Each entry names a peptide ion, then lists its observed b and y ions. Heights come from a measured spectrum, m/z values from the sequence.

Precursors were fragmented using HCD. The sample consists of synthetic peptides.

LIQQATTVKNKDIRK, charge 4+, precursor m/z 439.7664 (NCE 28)
* 147.1128 11 [y1]
* 208.6526 17 [y3++]
* 227.1754 50 [b2]
* 266.1661 11 [y4++]
* 330.2136 17 [y5++]
* 355.2340 11 [b3]
* 367.8961 11 [y9+++]
* 387.2350 22 [y6++]
* 401.5787 17 [y10+++]
* 416.2980 67 [y3]
* 425.2578 11 [y11+++]
* 451.2825 33 [y7++]
* 467.9439 11 [y12+++]
* 483.2926 17 [b4]
* 500.8167 39 [y8++]
* 510.6301 72 [y13+++]
* 531.3250 78 [y4]
* 537.3176 6 [b14+++]
* 548.3248 50 [y14+++]
* 551.3406 94 [y9++]
* 554.3297 6 [b5]
* 601.8644 83 [y10++]
* 637.3830 100 [y11++]
* 659.4199 17 [y5]
* 701.4122 61 [y12++]
* 765.4415 17 [y13++]
* 773.4628 17 [y6]
* 901.5578 6 [y7]

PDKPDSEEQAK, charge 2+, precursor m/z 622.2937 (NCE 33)
* 147.1128 8 [y1]
* 213.0870 24 [b2]
* 218.1499 9 [y2]
* 341.1819 23 [b3]
* 346.2085 6 [y3]
* 452.2064 4 [y8++]
* 475.2511 5 [y4]
* 513.7224 2 [b9++]
* 516.2538 34 [y9++]
* 553.2617 3 [b5]
* 573.7673 6 [y10++]
* 604.2937 2 [y5]
* 691.3257 12 [y6]
* 806.3527 8 [y7]
* 898.3788 3 [b8]
* 903.4054 100 [y8]
* 1026.4375 3 [b9]
* 1031.5004 7 [y9]
* 1097.4746 4 [b10]
* 1146.5273 7 [y10]

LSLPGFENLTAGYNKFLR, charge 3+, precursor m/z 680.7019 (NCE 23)
* 201.1234 6 [b2]
* 314.2074 2 [b3]
* 713.3779 2 [y12++]
* 786.9121 1 [y13++]
* 815.4229 6 [y14++]
* 863.9492 100 [y15++]
* 920.4912 8 [y16++]
* 964.0073 6 [y17++]

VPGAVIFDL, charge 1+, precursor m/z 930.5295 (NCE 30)
* 197.1284 6 [b2]
* 254.1499 5 [b3]
* 325.1870 100 [b4]
* 394.1973 4 [y3]
* 424.2554 58 [b5]
* 507.2813 2 [y4]
* 537.3395 31 [b6]
* 684.4079 8 [b7]
* 799.4349 10 [b8]
* 831.4611 11 [y8]

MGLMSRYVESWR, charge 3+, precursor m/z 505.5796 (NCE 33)
* 175.1190 5 [y1]
* 189.0692 7 [b2]
* 302.1533 3 [b3]
* 448.2303 5 [y3]
* 541.7725 11 [y8++]
* 577.2729 4 [y4]
* 607.2928 29 [y9++]
* 663.8348 20 [y10++]
* 676.3269 2 [b6]
* 692.3455 100 [y11++]
* 839.3903 3 [b7]

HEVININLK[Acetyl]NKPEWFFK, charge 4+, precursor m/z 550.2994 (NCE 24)
* 147.1128 6 [y1]
* 240.1343 3 [b4++]
* 267.1088 3 [b2]
* 294.1812 3 [y2]
* 297.1557 7 [b5++]
* 353.6978 3 [b6++]
* 366.1772 20 [b3]
* 410.7192 2 [b7++]
* 427.2158 2 [y6++]
* 441.2496 3 [y3]
* 460.2554 9 [y10+++]
* 479.2613 19 [b4]
* 498.2697 9 [y11+++]
* 535.9644 7 [y12+++]
* 548.2847 31 [y8++]
* 593.3042 81 [b5]
* 627.3289 7 [y4]
* 633.3375 47 [y9++]
* 689.8795 70 [y10++]
* 706.3882 18 [b6]
* 746.9010 100 [y11++]
* 803.4431 16 [y12++]
* 820.4312 8 [b7]
* 853.4243 14 [y6]
* 860.4645 3 [y13++]
* 933.5153 3 [b8]
* 1095.5621 2 [y8]

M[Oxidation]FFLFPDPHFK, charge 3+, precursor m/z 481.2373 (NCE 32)
* 147.1128 4 [y1]
* 216.1237 2 [y3++]
* 264.6501 33 [y4++]
* 294.1812 17 [y2]
* 295.1111 32 [b2]
* 370.6899 25 [y6++]
* 431.2401 21 [y3]
* 442.1795 69 [b3]
* 444.2242 5 [y7++]
* 528.2929 100 [y4]
* 555.2635 13 [b4]
* 643.3198 8 [y5]
* 702.3320 3 [b5]
* 740.3726 30 [y6]
* 887.4410 5 [y7]
* 1000.5251 1 [y8]

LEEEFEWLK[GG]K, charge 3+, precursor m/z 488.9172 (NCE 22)
* 147.1128 27 [y1]
* 243.1339 70 [b2]
* 251.6710 15 [y3++]
* 344.7107 44 [y4++]
* 389.2507 61 [y2]
* 501.2191 27 [b4]
* 502.3347 100 [y3]
* 547.2875 16 [y7++]
* 611.8088 49 [y8++]
* 648.2875 39 [b5]
* 688.4141 95 [y4]
* 777.3301 49 [b6]
* 817.4567 18 [y5]
* 963.4094 20 [b7]

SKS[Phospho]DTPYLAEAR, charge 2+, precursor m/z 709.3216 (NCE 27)
* 175.1190 7 [y1]
* 216.1343 74 [b2]
* 246.1561 21 [y2]
* 375.1987 10 [y3]
* 446.2358 16 [y4]
* 498.1596 7 [b4]
* 559.3198 12 [y5]
* 599.2073 12 [b5]
* 722.3832 5 [y6]
* 819.4359 100 [y7]
* 920.4836 42 [y8]
* 1035.5105 33 [y9]
* 1043.4445 5 [b9]
* 1172.4871 6 [b10]
* 1202.5089 31 [y10]

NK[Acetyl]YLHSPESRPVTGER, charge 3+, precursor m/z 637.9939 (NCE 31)
* 175.1190 11 [y1]
* 285.1557 56 [b2]
* 448.2191 28 [b3]
* 451.2462 45 [y8++]
* 462.2307 1 [y4]
* 561.2991 7 [y5]
* 564.2938 28 [y10++]
* 607.8098 58 [y11++]
* 627.8149 2 [b10++]
* 658.3519 14 [y6]
* 676.3393 83 [y12++]
* 698.3621 6 [b5]
* 732.8813 64 [y13++]
* 785.3940 5 [b6]
* 814.4130 100 [y14++]
* 869.4314 3 [b15++]
* 1011.4894 6 [b8]

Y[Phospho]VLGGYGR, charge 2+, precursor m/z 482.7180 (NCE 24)
* 175.1190 2 [y1]
* 232.1404 5 [y2]
* 311.6690 8 [y6++]
* 343.1053 59 [b2]
* 361.2032 2 [y7++]
* 395.2037 4 [y3]
* 452.2252 16 [y4]
* 456.1894 12 [b3]
* 509.2467 100 [y5]
* 513.2109 3 [b4]
* 570.2324 1 [b5]
* 622.3307 99 [y6]
* 721.3992 3 [y7]
* 733.2957 1 [b6]